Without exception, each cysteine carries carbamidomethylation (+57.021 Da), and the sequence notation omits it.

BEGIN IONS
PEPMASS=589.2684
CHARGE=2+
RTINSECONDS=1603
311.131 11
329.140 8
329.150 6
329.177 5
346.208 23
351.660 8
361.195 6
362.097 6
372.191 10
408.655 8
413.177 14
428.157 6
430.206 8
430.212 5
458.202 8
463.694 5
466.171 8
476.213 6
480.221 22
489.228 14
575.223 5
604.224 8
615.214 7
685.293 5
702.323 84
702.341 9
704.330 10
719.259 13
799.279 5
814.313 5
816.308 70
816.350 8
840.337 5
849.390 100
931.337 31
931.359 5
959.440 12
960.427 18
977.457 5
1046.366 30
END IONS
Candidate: EAQFLY(+79.97)AQK (99%)
Modified residues: phosphorylation on Y6
Error: +0.5 ppm
Share of listed intensity explained: 48%
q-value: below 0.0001
Taxon: Homo sapiens
Order not shown by the fragments: E1-A2, L5-Y6, A7-K9
Fragment annotation: b3-H2O at 311.13; y3 at 346.21; y5²⁺ at 351.66; int. LY(+79.97)A at 428.16; b4-H2O at 458.20; b4 at 476.21; y7²⁺ at 489.23; int. FLY(+79.97)A at 575.22; y5-NH3 at 685.29; y5 at 702.32; b6-H2O at 814.31; y6 at 849.39; y7-NH3 at 960.43; y7 at 977.46

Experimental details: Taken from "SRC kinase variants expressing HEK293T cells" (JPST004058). Biological source: Homo sapiens. Sample conditions: strain: HEK293T; material: cell lysate; extract: TiO2 phosphopeptide enrichment. The peptides result from digestion with trypsin.